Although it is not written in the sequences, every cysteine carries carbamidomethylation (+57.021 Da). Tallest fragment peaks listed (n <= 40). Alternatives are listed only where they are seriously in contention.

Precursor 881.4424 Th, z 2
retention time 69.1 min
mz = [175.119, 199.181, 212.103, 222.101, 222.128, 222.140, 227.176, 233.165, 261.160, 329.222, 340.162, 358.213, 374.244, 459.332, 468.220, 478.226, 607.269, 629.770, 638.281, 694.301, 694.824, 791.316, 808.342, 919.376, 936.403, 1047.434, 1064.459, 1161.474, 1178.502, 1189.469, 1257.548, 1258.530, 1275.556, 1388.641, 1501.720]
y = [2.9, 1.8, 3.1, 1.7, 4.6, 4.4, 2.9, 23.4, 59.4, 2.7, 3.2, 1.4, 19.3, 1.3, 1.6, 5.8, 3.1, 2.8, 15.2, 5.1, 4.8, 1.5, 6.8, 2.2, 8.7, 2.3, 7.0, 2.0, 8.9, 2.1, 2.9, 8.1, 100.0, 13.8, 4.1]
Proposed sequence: LFILPNQQNSESSER, 0.99
Mods: none; Molecular formula: C75H120N22O27; Calculated monoisotopic mass: 1760.8693 Da; Matched intensity: 95%; Cleavages seen: 11 of 14; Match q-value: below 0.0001; Protein: Transcription factor Pur-alpha 1 (KK1_020757, A0A151UB56); Position in protein: 152-166; Organism: Cajanus cajan; Neutral mass: 1760.870 Da
Fragment annotation: 175.119 = y1; 199.181 = IL-CO internal; 212.103 = PN internal; 227.176 = IL internal; 233.165 = a2; 261.160 = b2; 340.162 = PNQ internal; 374.244 = b3; 468.220 = PNQQ internal; 478.226 = y4; 607.269 = y5; 629.770 = y11-NH3(2+); 638.281 = y11(2+); 694.301 = y6; 694.824 = y12(2+); 791.316 = y7-NH3; 808.342 = y7; 919.376 = y8-NH3; 936.403 = y8; 1047.434 = y9-NH3; 1064.459 = y9; 1161.474 = y10-NH3; 1178.502 = y10; 1257.548 = y11-H2O; 1258.530 = y11-NH3; 1275.556 = y11; 1388.641 = y12; 1501.720 = y13

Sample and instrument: Derived from Cajanus cajan. The protease here was trypsin. Measured on Q Exactive HF.